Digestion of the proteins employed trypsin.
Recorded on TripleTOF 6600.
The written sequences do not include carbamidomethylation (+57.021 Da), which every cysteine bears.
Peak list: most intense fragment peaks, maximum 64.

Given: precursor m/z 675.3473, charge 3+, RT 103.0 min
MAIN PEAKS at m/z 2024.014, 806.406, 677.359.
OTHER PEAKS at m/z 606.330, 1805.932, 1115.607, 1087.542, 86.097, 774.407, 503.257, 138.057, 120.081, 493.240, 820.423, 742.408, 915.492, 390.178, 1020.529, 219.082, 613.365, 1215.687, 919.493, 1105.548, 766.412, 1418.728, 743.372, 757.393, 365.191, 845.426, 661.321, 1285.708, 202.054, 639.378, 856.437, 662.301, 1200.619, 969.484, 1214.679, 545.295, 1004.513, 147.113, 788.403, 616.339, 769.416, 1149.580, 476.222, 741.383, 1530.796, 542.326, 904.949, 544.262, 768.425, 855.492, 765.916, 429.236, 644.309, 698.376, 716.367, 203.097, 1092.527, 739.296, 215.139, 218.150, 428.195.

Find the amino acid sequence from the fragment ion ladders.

The 3+ precursor ion, m/z 675.3473, has neutral mass 2023.020 Da.

Take water plus a proton (19.018) as the start and read the y series from the C-terminus:
y1 147.113: +128.095 = K
y2 218.150: +71.037 = A
y3 365.191: +147.041 = M(+15.99)
y4 493.240: +128.049 = Q
y5 606.330: +113.090 = L/I
y6 677.359: +71.029 = A
y7 806.406: +129.047 = E
y8 919.493: +113.087 = L/I
y9 1020.529: +101.036 = T
y10 1149.580: +129.051 = E
Last y ion to whole peptide (MH+): 874.45 = a gap, not read here

b-ion series, N-terminus onward, starting at 1.007 (a proton):
b(n) 390.178: +389.171 = a gap, not read here
b(n) 503.257: +113.079 = L/I
b(n) 661.321: +158.064 = a gap (could be A + S, or G + T, in either order)
b(n) 774.407: +113.086 = L/I
b(n) 1004.513: +230.106 = a gap (could be E + T, or M + V, in either order)
b(n) 1105.548: +101.035 = T
b(n) 1418.728: +313.180 = a gap, not read here

Across the two ladders, b 774.407 to the complement of y 1149.580: 101.05 = T

That gives (389.171 Da)L(158.064 Da)LTETLEALQM(+15.99)AK; these steps do not settle the rest. L stands for leucine or isoleucine, which have the same mass.

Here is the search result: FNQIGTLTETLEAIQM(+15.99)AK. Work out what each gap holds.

Gap 389.171 -> FNQ (389.170)
Gap 158.064 -> GT (158.069)
Total: 2023.030 Da calculated, 2023.020 Da from the precursor.

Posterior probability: 0.99
Peak annotations: 86.097 imm. L/I, 120.081 imm. F, 147.113 y1, 215.139 internal TL, 218.150 y2, 365.191 y3, 390.178 b3, 476.222 y4-NH3, 493.240 y4, 503.257 b4, 542.326 y5-CH4SO, 606.330 y5, 613.365 y6-CH4SO, 644.309 b6-NH3, 661.321 b6, 677.359 y6, 742.408 y7-CH4SO, 757.393 b7-NH3, 774.407 b7, 788.403 y7-H2O, 806.406 y7, 855.492 y8-CH4SO, 919.493 y8, 1004.513 b9, 1020.529 y9, 1087.542 b10-H2O, 1105.548 b10, 1149.580 y10, 1200.619 b11-H2O, 1418.728 b13